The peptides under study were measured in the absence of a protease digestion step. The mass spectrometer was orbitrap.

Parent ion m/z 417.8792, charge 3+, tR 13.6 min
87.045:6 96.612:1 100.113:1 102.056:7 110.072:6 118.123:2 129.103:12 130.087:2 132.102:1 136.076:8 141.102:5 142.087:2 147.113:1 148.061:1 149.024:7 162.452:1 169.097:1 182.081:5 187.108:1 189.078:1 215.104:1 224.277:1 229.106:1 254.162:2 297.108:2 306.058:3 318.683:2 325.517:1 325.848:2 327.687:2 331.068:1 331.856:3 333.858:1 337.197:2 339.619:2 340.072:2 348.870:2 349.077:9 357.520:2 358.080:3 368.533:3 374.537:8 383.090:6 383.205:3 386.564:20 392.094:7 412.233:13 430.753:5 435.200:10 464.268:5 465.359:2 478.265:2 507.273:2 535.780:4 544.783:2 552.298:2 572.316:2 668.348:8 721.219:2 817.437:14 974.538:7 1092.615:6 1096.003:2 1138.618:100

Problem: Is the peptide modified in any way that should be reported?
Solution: None.

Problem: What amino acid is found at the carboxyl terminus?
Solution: Y (tyrosine).

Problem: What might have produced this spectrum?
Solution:
* YRDKRVHDY - very likely, 95%

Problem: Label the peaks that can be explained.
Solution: 817.437 (y6) | 435.200 (b3) | 136.076 (immonium Y) | 110.072 (immonium H) | 182.081 (y1) | 535.780 (b8++) | 478.265 (b7++) | 544.783 (y8++) | 297.108 (y2)

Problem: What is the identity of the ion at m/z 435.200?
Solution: At m/z 435.200: b3, corresponding to the first 3 residues (YRD), charge 1+.

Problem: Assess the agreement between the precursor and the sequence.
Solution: m/z (calc) = 417.8791; error = +0.1 ppm.

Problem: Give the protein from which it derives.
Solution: YTH domain-containing protein 1 (YTHDC1, Q96MU7), residues 648 to 656.

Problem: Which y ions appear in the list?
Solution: y1, y2, y6 and y8.